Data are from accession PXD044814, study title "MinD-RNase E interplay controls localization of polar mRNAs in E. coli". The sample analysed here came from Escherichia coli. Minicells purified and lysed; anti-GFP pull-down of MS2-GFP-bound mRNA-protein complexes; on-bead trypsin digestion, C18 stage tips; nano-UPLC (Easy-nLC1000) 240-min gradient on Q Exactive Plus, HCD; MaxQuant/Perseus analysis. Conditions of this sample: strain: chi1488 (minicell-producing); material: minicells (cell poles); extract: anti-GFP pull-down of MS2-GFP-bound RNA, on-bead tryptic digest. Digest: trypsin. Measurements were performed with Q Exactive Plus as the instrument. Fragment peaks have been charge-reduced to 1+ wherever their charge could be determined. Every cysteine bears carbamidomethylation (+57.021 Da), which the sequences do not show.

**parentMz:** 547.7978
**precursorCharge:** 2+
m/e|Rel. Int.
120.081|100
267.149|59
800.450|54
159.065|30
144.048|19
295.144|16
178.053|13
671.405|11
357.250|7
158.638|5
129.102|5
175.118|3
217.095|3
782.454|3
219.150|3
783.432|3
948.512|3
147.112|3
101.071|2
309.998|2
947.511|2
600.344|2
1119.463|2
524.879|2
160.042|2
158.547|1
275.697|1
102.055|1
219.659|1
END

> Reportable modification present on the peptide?
No reportable modification.

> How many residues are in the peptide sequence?
Number of residues: 9.

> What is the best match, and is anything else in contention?
FFETVNPLK (prob. 99%)

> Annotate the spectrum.
147.112 y1; 357.250 y3; 671.405 y6; 800.450 y7; 947.511 y8; 295.144 b2; 129.102 y1-H2O; 783.432 y7-NH3; 267.149 a2; 102.055 immonium E; 120.081 immonium F